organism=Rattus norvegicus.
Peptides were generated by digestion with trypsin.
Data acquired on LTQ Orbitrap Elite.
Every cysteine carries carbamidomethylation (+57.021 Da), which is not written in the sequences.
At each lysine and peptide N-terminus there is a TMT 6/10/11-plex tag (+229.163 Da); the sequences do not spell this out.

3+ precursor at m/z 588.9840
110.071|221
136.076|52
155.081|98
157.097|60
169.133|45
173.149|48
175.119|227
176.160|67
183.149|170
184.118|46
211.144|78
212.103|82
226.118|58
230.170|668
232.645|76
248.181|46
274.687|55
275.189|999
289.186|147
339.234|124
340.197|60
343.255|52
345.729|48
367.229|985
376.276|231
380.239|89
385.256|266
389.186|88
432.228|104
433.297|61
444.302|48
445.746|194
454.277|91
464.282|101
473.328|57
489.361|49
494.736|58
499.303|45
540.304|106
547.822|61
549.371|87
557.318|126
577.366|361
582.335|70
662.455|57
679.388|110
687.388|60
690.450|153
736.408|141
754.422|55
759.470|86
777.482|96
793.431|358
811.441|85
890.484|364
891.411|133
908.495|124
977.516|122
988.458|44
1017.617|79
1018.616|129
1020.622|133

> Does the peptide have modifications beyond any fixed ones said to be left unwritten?
Yes, namely phosphorylation on S11.

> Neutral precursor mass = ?
With 1.00728 as the proton mass, (m/z − 1.00728) × 3 = 1763.930 Da.

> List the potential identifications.
* HPLLSPGGPQS[Phospho]PLR | confident

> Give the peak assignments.
imm. H at 110.071, PG internal at 155.081, y(1) at 175.119, PL-CO internal at 183.149, b(1)++ at 184.118, PL internal at 211.144, PGG internal at 212.103, PQ internal at 226.118, cleaved tag at 230.170, b(2)++ at 232.645, b(3)++ at 289.186, a(1) at 339.234, y(6)-H3PO4++ at 340.197, b(4)++ at 345.729, b(1) at 367.229, b(5)-H2O++ at 380.239, y(3) at 385.256, y(6)++ at 389.186, y(9)-H3PO4++ at 445.746, y(4)-H3PO4 at 454.277, b(2) at 464.282, y(9)++ at 494.736, a(3) at 549.371, b(3) at 577.366, y(5)-H3PO4 at 582.335, a(4) at 662.455, y(6)-H3PO4 at 679.388, b(4) at 690.450, y(7)-H3PO4 at 736.408, b(5)-H2O at 759.470, b(5) at 777.482, y(8)-H3PO4 at 793.431, y(9)-H3PO4 at 890.484, y(8) at 891.411, y(10)-H3PO4 at 977.516, y(9) at 988.458

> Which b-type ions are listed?
b1, b2, b3, b4 and b5.

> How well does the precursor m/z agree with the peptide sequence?
Calculation gives m/z 588.9835, hence an error of +0.9 ppm.